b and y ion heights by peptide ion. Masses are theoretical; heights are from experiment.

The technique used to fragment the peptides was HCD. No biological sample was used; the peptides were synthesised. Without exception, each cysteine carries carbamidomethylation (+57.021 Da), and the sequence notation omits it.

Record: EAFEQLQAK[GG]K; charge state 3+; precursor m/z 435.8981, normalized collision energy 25
147.1128 21 y1
201.0870 10 b2
230.6475 9 y3^2+
294.6768 15 y4^2+
348.1554 6 b3
351.2189 17 y5^2+
389.2507 22 y2
415.2481 13 y6^2+
460.2878 100 y3
477.1980 6 b4
479.7694 15 y7^2+
553.3036 20 y8^2+
588.3464 68 y4
605.2566 26 b5
701.4304 34 y5
829.4890 12 y6

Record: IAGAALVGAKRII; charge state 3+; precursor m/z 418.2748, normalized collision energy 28
185.1284 20 b2
242.1499 2 b3
313.1870 15 b4
329.2239 3 y6^2+
378.7581 12 y7^2+
384.2242 11 b5
401.2871 3 y3
435.3002 14 y8^2+
470.8188 15 y9^2+
504.8193 2 b11^2+
506.3373 8 y10^2+
529.3820 5 y4
534.8480 83 y11^2+
561.3613 2 b12^2+
570.3666 100 y12^2+
600.4191 6 y5
657.4406 65 y6
756.5090 40 y7
869.5931 11 y8
940.6302 3 y9

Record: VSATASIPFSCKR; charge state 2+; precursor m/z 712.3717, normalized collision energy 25
175.1190 3 y1
187.1077 2 b2
258.1448 2 b3
359.1925 3 b4
397.7025 2 y6^2+
430.2296 4 b5
497.7606 1 y8^2+
517.2617 3 b6
533.2791 3 y9^2+
550.2766 2 y4
583.8030 8 y10^2+
619.3215 11 y11^2+
630.3457 4 b7
662.8375 9 y12^2+
697.3450 2 y5
794.3978 100 y6
907.4818 9 y7
994.5139 20 y8
1065.5510 10 y9
1166.5986 4 y10
1237.6357 2 y11

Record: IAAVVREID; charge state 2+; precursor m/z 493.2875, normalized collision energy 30
134.0448 4 y1
185.1284 60 b2
256.1656 22 b3
355.2340 2 b4
365.7083 2 y6^2+
370.2267 3 b7^2+
532.2725 8 y4
610.4035 1 b6
631.3409 37 y5
730.4094 28 y6
739.4461 9 b7
801.4465 100 y7
872.4836 49 y8

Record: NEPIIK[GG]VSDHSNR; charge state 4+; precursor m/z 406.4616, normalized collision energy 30
175.1190 30 y1
244.0928 36 b2
257.1300 34 y4^2+
289.1619 9 y2
314.6435 18 y5^2+
341.1456 14 b3
358.1595 87 y6^2+
376.1939 51 y3
390.5389 20 y9^3+
407.6937 100 y7^2+
454.2296 8 b4
460.5845 46 y11^3+
513.2528 47 y4
528.7627 93 y8^2+
585.3047 93 y9^2+
628.2798 21 y5
641.8467 24 y10^2+
715.3118 71 y6
814.3802 66 y7
1056.5181 12 y8

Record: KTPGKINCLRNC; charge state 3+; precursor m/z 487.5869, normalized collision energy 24
179.0485 1 y1
230.1499 9 b2
539.2682 1 y8^2+
562.2766 1 y4
567.7790 2 y9^2+
616.3054 100 y10^2+
666.8292 28 y11^2+
722.3073 1 y5
836.3502 2 y6
949.4342 1 y7